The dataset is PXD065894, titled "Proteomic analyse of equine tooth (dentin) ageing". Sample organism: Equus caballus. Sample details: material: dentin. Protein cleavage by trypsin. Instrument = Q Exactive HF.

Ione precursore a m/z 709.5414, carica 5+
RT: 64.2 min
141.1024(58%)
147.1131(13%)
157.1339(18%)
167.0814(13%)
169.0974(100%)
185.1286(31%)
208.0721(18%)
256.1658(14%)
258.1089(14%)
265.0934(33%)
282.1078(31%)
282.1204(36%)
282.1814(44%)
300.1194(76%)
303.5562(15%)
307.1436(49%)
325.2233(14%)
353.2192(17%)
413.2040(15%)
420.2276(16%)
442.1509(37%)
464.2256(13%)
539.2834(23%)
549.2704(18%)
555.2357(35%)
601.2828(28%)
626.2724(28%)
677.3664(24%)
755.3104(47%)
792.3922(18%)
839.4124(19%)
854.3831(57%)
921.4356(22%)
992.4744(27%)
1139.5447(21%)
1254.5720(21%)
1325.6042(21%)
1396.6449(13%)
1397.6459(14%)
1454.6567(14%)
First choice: [Carbamidomethyl]-SHC[Carbamidomethyl]IAEVKEDDLPSDLPALAADFAEDKEIC[Carbamidomethyl]K, probability 60%; or SH[Carbamidomethyl]C[Carbamidomethyl]IAEVKEDDLPSDLPALAADFAEDKEIC[Carbamidomethyl]K, probability 15%
Observed mass: 3542.671 Da
Interpreted peaks for the first candidate: PA-28 internal = 141.1024 | y1 = 147.1131 | IA-28 internal = 157.1339 | PA internal = 169.0974 | IA internal = 185.1286 | ALA internal = 256.1658 | AAD internal = 258.1089 | PSD-18 internal = 282.1078 | b2 = 282.1204 | LPA internal = 282.1814 | PSD internal = 300.1194 | y2 = 307.1436 | PALA internal = 353.2192 | DLPS internal = 413.2040 | y3 = 420.2276 | b3 = 442.1509 | PALAAD internal = 539.2834 | y4 = 549.2704 | b4 = 555.2357 | b5 = 626.2724 | y5 = 677.3664 | b6 = 755.3104 | y6 = 792.3922 | y15^2 = 839.4124 | b7 = 854.3831 | y7 = 921.4356 | y8 = 992.4744 | y9 = 1139.5447 | y10 = 1254.5720 | y11 = 1325.6042 | y12 = 1396.6449 | y12 iso1 = 1397.6459 | b12 = 1454.6567